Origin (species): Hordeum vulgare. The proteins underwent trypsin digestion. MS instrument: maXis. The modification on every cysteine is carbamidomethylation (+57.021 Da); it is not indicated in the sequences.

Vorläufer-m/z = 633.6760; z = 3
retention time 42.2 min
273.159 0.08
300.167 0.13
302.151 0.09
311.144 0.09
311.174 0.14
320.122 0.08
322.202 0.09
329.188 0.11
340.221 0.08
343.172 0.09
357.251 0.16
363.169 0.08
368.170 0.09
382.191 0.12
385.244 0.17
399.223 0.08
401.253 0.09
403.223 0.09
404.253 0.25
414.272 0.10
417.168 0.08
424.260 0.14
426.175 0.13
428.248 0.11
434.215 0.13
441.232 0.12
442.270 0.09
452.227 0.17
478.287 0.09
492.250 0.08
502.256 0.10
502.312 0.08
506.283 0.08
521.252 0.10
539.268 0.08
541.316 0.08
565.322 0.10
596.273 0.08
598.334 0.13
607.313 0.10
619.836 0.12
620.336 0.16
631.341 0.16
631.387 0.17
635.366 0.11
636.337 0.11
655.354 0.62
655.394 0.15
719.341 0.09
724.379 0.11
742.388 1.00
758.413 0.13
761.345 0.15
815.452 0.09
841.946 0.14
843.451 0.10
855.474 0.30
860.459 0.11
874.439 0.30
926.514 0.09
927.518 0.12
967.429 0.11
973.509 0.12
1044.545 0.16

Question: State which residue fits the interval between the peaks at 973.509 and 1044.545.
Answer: The gap comes to 71.036. The residue that fits is alanine (A), residue mass 71.037.

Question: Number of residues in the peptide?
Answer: The peptide has 19 residues.

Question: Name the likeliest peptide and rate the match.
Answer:
1) MGLTDKDIVALSGGHSLGK - 99%

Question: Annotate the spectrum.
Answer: 302.15 b3, 399.22 int. DIVA, 404.25 y4, 541.32 y5, 598.33 y6, 655.35 y7, 724.38 y8-H2O, 742.39 y8, 855.47 y9, 874.44 b8, 926.51 y10, 973.51 b9, 1044.55 b10